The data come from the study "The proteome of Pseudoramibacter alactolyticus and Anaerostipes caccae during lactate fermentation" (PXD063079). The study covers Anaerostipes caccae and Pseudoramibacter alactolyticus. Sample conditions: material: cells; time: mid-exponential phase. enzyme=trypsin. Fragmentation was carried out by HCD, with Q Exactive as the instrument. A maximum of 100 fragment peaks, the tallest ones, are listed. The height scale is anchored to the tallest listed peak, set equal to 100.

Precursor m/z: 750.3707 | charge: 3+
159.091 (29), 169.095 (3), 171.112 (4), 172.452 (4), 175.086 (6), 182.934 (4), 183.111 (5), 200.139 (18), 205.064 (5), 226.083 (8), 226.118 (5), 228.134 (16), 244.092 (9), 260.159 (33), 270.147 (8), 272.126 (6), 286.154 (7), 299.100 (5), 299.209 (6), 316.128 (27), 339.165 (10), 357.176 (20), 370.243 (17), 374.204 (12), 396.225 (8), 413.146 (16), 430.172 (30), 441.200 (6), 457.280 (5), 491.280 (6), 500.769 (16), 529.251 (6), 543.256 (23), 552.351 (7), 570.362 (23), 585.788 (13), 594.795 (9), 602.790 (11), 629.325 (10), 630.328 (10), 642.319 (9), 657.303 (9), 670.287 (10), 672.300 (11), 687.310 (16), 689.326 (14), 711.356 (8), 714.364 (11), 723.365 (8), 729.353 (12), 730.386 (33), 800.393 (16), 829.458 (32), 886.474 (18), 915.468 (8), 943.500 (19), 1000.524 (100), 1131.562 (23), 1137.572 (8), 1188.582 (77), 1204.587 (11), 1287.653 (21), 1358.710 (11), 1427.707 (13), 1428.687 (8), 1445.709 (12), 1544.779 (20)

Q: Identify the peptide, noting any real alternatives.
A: KGLASLC[+57.0215]VGGGMGVASVW[+15.9949]ENLQ
ID confidence: 0.98
Competing matches: none close

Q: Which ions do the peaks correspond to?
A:
b11	1000.524
b13	1188.582
b7	730.386
y2	260.159
b8	829.458
imm W	159.091
b6	570.362
b12	1131.562
b14	1287.653
y3-NH3	357.176
b17	1544.779
b10	943.500
b9	886.474
internal-NL-CO	200.139
b4	370.243
internal-NL	228.134
b11^2	500.769
y5-H2O	687.310
b16-H2O	1427.707
b13-H2O^2	585.788
y3	374.204
b16	1445.709
b16-H2O^2	714.364
internal-EN	244.092
b13^2	594.795
b16-NH3	1428.687
b16^2	723.365
internal-EN-H2O	226.083
b6-H2O	552.351
b3	299.209
b5	457.280
internal-GL	171.112
b2-NH3	169.095